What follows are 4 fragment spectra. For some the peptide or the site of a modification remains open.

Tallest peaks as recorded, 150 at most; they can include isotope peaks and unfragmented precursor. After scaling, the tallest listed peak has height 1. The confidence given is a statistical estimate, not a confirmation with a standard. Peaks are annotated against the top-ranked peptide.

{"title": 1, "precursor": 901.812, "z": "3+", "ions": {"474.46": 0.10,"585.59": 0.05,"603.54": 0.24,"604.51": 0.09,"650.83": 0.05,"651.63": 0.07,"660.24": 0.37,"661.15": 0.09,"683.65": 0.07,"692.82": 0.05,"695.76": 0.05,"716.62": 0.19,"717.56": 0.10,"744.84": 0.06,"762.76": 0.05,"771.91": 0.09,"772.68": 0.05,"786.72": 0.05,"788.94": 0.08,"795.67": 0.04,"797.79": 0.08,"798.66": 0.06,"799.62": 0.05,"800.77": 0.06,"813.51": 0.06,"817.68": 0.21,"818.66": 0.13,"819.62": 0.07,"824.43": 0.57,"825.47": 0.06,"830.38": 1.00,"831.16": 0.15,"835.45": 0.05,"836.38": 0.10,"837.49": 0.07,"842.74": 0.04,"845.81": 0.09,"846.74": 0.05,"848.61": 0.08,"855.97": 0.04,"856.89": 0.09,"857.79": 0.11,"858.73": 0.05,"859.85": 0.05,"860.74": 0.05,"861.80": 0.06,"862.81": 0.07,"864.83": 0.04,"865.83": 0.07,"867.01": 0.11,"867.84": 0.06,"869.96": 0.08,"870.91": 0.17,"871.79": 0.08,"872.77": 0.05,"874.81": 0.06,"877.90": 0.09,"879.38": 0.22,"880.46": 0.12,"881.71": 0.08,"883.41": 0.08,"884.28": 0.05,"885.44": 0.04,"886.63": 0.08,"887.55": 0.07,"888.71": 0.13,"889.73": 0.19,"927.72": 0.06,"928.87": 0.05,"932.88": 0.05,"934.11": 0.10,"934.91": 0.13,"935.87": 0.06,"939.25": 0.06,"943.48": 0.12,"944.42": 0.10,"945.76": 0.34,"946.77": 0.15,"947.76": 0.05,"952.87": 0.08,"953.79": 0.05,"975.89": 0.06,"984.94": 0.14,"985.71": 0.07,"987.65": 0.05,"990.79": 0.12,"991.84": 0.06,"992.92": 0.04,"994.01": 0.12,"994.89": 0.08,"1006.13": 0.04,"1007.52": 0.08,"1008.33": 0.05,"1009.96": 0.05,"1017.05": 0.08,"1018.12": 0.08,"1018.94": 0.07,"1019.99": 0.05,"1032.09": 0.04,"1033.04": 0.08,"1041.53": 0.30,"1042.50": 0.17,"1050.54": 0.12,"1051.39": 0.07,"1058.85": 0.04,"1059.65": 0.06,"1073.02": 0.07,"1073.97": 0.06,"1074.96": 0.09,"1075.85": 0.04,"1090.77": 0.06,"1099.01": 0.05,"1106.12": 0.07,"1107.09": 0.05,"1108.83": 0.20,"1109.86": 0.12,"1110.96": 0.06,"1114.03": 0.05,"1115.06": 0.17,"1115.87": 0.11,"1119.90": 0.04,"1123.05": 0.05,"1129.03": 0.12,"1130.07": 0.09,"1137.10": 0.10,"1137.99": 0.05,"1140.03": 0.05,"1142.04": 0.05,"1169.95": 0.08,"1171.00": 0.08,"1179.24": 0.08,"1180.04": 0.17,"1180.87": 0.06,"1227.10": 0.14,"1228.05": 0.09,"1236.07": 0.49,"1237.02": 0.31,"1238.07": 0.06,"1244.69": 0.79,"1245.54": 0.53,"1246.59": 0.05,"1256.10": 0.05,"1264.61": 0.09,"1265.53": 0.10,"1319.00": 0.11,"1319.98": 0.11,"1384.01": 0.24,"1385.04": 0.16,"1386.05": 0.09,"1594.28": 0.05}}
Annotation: y4 = 474.46; y5 = 603.54; y5 M+1 = 604.51; y12++ = 660.24; y6 = 716.62; y6 M+1 = 717.56; y7 = 817.68; y7 M+1 = 818.66; y16++ = 845.81; b16++ = 879.38; y8 = 888.71; y9-H2O = 927.72; b18++ = 943.48; y9 = 945.76; y9 M+1 = 946.77; y18++ = 952.87; b19++ = 994.01; y19++ = 1018.12; b20-H2O++ = 1041.53; b20++ = 1050.54; y20++ = 1074.96; y10-H2O = 1090.77; y10 = 1108.83; y10 M+1 = 1109.86; b21++ = 1115.06; b23++ = 1236.07; b24++ = 1264.61; y12 = 1319.00; y12 M+1 = 1319.98; b13 = 1384.01; b13 M+1 = 1385.04
Likeliest peptide: TIPLEIMVDGDKAPIYGATLEELGR as its M+2 isotope
P(correct): 99%
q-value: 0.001 | Taxon: Selaginella moellendorffii | Order not shown by the fragments: T1-E5, V8-D9, G10-A13, P14-I15, E22-L23

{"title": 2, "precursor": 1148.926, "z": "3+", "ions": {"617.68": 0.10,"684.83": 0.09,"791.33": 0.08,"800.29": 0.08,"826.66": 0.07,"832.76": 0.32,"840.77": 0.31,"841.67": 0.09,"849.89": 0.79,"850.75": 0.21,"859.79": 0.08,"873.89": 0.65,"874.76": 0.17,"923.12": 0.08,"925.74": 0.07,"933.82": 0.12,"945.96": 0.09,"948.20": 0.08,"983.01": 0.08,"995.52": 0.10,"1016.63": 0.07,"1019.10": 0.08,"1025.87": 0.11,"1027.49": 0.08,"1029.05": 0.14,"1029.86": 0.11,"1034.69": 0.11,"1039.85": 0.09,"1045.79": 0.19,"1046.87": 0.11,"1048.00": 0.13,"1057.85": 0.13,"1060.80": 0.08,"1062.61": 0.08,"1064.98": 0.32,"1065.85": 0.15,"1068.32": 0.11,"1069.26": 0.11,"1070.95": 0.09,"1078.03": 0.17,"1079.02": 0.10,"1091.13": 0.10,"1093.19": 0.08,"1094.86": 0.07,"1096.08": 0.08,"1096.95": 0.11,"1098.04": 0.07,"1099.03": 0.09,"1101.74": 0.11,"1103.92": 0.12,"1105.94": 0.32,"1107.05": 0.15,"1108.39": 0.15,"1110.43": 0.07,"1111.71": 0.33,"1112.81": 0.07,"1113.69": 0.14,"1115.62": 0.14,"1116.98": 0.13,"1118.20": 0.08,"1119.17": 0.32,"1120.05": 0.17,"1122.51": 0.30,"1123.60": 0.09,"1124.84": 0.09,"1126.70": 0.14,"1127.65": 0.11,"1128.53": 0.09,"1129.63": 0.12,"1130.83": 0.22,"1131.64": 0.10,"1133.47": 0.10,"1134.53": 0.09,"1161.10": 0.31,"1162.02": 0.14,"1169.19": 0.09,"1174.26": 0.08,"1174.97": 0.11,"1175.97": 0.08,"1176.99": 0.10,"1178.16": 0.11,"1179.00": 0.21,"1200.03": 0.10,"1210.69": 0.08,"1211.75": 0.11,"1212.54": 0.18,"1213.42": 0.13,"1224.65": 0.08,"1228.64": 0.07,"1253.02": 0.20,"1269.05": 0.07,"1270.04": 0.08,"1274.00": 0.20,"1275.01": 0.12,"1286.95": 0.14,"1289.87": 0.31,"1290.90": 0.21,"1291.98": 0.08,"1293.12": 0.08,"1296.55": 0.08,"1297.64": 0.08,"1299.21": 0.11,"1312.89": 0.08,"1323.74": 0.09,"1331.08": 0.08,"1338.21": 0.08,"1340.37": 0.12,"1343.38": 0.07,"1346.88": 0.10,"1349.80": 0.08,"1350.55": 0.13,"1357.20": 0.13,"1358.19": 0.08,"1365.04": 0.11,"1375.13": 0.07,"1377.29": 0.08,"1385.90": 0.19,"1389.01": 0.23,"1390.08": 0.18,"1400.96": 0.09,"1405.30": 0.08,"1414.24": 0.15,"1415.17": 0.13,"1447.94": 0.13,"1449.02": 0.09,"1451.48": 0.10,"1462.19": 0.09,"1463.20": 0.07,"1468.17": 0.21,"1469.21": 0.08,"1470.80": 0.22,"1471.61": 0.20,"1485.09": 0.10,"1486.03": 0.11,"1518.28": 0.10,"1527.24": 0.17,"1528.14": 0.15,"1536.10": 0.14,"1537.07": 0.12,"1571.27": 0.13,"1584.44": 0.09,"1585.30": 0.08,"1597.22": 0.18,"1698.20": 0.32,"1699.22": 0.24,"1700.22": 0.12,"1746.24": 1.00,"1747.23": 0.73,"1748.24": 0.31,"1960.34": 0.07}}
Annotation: y5 = 617.68; b18++ = 849.89; y7 = 859.79; y15++ = 873.89; y16++ = 923.12; b10-NH3 = 925.74; y9 = 1045.79; y9 M+1 = 1046.87; b11 = 1057.85; y32+++ = 1105.94; y10 = 1174.97; y10 M+1 = 1175.97; b14 = 1286.95; y11 = 1289.87; y11 M+1 = 1290.90; b15 = 1385.90; y12 = 1389.01; y12 M+1 = 1390.08; b16 = 1485.09; b16 M+1 = 1486.03; y13 = 1536.10; y13 M+1 = 1537.07; y15 = 1746.24; y15 M+1 = 1747.23; y17 = 1960.34
Likeliest peptide: ESGGTKPATLDTGAVVN[Deamidated]VPLFVDEGEEIIIDTR as its M+1 isotope
P(correct): 45%
Alternative assignments: ESGGTKPATLDTGAVVNVPLFVDEGEEIIIDTR as its M+2 isotope 40%

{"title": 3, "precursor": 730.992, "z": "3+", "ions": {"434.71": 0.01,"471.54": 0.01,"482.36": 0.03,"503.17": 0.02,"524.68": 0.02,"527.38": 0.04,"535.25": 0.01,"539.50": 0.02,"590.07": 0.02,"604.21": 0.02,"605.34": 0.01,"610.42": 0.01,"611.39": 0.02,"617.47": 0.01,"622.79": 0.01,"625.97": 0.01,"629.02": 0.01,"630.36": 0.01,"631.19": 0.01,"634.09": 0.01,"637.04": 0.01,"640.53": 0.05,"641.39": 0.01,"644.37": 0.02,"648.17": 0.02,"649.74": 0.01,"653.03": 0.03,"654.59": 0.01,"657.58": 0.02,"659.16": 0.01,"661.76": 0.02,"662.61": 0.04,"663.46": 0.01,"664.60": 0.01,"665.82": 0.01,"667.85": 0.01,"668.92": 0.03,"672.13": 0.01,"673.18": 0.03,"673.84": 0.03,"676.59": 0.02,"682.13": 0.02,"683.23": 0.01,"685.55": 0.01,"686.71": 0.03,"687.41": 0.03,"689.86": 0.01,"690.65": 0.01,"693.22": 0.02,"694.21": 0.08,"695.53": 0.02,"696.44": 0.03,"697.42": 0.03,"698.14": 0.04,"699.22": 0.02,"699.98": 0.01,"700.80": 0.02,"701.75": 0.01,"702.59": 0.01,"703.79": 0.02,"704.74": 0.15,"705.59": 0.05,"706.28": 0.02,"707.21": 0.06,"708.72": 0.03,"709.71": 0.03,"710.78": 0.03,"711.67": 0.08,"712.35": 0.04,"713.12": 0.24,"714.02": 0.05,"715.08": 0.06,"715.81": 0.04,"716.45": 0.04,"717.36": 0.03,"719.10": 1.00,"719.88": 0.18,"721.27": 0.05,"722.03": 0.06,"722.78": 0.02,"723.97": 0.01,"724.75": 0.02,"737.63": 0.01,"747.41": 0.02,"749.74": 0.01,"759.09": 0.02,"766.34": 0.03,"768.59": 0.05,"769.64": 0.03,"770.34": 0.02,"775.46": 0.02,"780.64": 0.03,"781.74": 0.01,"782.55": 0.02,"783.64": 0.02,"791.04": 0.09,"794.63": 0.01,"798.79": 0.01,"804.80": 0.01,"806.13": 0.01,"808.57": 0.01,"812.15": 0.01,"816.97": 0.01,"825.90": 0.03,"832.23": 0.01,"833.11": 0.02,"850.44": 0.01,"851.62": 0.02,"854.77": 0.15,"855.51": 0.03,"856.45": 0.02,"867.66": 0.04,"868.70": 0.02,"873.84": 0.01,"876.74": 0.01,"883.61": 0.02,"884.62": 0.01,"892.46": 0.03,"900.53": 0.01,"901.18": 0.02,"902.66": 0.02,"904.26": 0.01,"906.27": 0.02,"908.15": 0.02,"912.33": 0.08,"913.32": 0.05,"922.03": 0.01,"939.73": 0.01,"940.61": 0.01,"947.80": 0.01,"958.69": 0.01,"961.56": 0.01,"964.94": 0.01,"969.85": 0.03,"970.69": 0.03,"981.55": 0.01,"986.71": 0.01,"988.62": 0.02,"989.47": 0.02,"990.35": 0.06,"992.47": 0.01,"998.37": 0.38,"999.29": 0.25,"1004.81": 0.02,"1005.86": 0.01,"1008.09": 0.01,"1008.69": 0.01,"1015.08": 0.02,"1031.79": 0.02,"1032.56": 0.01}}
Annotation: y5 = 527.38; y14++ = 704.74; b16++ or y22+++ = 711.67; y16++ = 791.04; y18++ = 854.77; y19++ = 912.33; y21++ = 998.37
Likeliest peptide: GHGDDGAGDGGSMAHVQ[Deamidated]LHTGGR as its M+1 isotope
P(correct): 60%
Alternative assignments: GHGDDGAGDGGSMAHVQLHTGGR as its M+2 isotope 30%
Taxon: Selaginella moellendorffii

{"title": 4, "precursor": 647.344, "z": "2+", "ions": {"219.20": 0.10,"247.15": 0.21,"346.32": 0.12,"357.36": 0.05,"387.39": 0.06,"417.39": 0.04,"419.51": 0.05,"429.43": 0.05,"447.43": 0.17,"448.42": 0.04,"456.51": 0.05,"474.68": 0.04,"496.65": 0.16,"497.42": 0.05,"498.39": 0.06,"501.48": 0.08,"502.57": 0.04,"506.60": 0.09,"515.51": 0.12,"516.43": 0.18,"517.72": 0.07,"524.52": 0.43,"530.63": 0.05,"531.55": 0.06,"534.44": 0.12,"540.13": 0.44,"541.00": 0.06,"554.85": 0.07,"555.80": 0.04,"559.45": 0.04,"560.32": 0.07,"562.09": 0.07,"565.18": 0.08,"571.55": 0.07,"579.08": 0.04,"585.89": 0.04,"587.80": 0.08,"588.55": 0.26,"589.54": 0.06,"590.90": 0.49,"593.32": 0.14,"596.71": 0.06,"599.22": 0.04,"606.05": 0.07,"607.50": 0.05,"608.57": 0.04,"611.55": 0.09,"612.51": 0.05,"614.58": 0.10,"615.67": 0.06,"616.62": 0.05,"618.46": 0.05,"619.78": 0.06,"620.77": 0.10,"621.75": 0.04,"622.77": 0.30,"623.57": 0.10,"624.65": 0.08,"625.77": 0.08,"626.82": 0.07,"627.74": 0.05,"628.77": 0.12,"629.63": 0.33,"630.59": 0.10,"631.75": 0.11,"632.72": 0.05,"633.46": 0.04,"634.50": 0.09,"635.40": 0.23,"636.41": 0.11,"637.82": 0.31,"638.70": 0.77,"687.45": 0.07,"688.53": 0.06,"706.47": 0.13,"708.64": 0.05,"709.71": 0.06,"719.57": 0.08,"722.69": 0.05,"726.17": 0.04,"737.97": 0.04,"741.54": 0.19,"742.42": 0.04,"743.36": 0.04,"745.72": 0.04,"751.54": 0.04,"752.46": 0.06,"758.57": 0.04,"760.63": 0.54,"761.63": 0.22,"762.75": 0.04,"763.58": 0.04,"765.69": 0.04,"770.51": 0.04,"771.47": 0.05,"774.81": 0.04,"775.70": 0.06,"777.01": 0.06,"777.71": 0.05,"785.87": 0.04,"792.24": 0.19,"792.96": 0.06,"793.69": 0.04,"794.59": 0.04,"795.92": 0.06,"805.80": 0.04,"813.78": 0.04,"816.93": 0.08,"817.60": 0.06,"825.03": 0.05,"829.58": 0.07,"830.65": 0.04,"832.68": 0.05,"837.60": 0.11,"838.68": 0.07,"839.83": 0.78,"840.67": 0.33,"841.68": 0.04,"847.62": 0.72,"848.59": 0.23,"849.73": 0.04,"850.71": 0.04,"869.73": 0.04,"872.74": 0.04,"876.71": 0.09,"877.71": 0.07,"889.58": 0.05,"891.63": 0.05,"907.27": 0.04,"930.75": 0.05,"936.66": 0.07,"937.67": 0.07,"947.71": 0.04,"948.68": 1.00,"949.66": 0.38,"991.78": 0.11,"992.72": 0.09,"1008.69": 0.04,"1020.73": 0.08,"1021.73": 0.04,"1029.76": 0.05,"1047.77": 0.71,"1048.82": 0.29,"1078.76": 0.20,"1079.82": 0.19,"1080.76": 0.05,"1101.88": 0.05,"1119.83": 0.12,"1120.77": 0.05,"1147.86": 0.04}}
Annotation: b3 = 346.32; y3 = 387.39; b4-H2O = 429.43; b4 = 447.43; b4 M+1 = 448.42; y4 = 501.48; b5-H2O = 516.43; y10++ = 524.52; b5 = 534.44; y5 = 588.55; y5 M+1 = 589.54; parent-H2O++ = 638.70; b7 = 706.47; y7 = 760.63; y7 M+1 = 761.63; y8-H2O = 829.58; y8 = 847.62; y8 M+1 = 848.59; b9-H2O = 889.58; y9 = 948.68; y9 M+1 = 949.66; b10 = 1020.73; b10 M+1 = 1021.73; y10 = 1047.77; y10 M+1 = 1048.82; b11 = 1119.83; b11 M+1 = 1120.77
Likeliest peptide: FVVTSN[Deamidated]GSNLVR
P(correct): 85%
Alternative assignments: FVVTSNGSN[Deamidated]LVR 5%
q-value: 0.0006 | Order not shown by the fragments: F1-V2, N6-G7

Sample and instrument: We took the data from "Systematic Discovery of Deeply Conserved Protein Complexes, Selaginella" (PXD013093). Species: Selaginella moellendorffii. Proteolytic enzyme: trypsin. The spectra were recorded on Orbitrap Fusion Lumos. Fragment masses are of low resolution, good to about 0.5 m/z.